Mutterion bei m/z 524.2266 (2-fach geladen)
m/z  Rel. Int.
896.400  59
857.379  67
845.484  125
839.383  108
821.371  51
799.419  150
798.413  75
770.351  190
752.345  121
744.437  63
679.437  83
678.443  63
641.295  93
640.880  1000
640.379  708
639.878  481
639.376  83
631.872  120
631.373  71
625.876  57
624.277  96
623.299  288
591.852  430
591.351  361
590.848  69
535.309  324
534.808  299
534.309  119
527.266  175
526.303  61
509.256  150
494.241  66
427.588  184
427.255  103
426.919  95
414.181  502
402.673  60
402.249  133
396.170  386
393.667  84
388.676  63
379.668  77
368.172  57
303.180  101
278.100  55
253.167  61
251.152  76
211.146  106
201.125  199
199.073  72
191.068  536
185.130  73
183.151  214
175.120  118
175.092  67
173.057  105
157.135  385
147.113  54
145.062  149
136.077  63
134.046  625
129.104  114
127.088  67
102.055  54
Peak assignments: y1 +D = 134.046; y2 +G = 191.068; y3 +S = 278.100; b3 +EFH = 414.181; b4 +L = 527.266; b6 +NE = 770.351; b7 +S = 857.379; y2-H2O = 173.057; b3-H2O = 396.170; b4-H2O = 509.256; b5-H2O = 623.299; b5-NH3 = 624.277; b6-H2O = 752.345; b7-H2O = 839.383; b8-H2O = 896.400; a1 = 102.055; int. HLNE = 494.241
Candidates:
#1 EFHLNESGD: 99%
Chemical formula: C44H62N12O18
Error: +7.8 ppm
Matched intensity: 32%
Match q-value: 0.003

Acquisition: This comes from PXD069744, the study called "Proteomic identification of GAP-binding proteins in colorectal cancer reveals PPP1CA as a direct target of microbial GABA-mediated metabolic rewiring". organism=Homo sapiens. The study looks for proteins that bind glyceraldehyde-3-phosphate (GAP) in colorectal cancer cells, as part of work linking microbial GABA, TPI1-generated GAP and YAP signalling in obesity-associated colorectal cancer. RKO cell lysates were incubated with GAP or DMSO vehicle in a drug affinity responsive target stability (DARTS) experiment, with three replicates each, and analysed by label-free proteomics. Conditions of this sample: strain: RKO; material: cell lysate; health: colorectal cancer; treatment: vehicle (DMSO). The digest was prepared with trypsin. Note that the data were acquired on Orbitrap Fusion Lumos with HCD fragmentation.